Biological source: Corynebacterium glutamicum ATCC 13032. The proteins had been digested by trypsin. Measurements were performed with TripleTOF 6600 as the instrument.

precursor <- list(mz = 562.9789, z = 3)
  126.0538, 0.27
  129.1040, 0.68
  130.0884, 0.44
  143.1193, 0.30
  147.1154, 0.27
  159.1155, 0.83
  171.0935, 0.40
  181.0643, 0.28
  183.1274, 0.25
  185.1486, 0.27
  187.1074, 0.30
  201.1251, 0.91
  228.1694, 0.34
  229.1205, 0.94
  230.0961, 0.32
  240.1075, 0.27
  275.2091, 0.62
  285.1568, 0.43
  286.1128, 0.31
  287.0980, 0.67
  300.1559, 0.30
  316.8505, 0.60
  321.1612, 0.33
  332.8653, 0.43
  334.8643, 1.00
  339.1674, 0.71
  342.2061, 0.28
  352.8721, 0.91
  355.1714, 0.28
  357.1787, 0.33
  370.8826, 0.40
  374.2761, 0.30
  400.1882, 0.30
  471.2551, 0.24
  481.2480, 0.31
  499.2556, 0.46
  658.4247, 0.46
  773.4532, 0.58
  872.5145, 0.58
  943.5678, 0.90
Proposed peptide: ESSVIDLAVDNGIVKK, probable
Elemental formula: C73H127N19O26
Monoisotopic mass: 1685.9200 Da
Precursor mass error: -3.0 ppm
Backbone bonds with an ion: 7 of 15
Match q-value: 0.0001
Protein match: Protein RecA (recA, P42442)
Protein positions: 283-298
Taxon: Corynebacterium glutamicum
Neutral mass: 1685.915 Da
Stretches of unproven order: E1-L7, N11-I13
Marked peaks:
- y1-H2O, 129.1040
- y1-NH3, 130.0884
- y1, 147.1154
- y2, 275.2091
- int NGI, 285.1568
- int DNG, 287.0980
- int DLA, 300.1559
- int IDL, 342.2061
- y3, 374.2761
- y6, 658.4247
- y7, 773.4532
- y8, 872.5145
- y9, 943.5678